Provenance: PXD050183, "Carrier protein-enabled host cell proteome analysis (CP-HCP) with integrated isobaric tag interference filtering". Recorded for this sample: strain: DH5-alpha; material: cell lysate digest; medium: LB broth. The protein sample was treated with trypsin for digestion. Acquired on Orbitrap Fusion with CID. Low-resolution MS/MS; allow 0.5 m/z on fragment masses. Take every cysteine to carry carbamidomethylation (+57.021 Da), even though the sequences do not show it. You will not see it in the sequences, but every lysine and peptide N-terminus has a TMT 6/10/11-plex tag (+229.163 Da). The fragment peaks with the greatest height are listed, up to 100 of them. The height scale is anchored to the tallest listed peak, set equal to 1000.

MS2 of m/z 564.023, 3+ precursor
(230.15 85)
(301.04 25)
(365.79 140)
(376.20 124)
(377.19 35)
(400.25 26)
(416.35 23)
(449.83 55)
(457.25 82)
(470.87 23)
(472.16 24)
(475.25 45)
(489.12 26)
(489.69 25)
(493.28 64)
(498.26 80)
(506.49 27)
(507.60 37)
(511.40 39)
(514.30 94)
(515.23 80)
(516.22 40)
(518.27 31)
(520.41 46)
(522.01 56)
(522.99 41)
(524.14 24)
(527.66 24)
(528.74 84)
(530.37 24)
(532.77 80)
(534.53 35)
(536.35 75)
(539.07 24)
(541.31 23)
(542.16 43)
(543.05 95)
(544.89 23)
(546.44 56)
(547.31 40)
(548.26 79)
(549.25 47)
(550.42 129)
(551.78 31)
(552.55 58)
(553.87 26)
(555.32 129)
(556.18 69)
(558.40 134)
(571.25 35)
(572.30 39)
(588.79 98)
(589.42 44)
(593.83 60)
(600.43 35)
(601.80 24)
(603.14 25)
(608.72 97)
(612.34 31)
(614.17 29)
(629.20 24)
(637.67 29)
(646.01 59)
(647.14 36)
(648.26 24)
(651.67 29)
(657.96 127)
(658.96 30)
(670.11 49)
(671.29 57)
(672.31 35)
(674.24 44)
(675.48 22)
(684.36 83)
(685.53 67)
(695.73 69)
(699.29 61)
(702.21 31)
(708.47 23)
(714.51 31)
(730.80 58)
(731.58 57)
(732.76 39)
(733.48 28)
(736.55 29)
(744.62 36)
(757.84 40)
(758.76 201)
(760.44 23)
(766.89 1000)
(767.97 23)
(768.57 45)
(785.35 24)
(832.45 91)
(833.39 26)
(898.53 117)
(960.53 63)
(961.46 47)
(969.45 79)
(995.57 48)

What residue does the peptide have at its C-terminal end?
Arginine, i.e. R.

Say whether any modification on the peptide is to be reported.
No modifications to list.

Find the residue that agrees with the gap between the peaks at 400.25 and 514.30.
The gap amounts to 114.05; the matching residue is asparagine (N) at residue mass 114.04.

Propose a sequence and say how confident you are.
  AVNGLFEVVKR | 0.99

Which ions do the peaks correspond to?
{"y4^2+": 365.79, "y8^2+": 588.79, "b2": 400.25, "b3": 514.30, "b5": 684.36, "b7": 960.53, "b10^2+": 758.76, "p-18^3+": 558.40, "b7 13C": 961.46}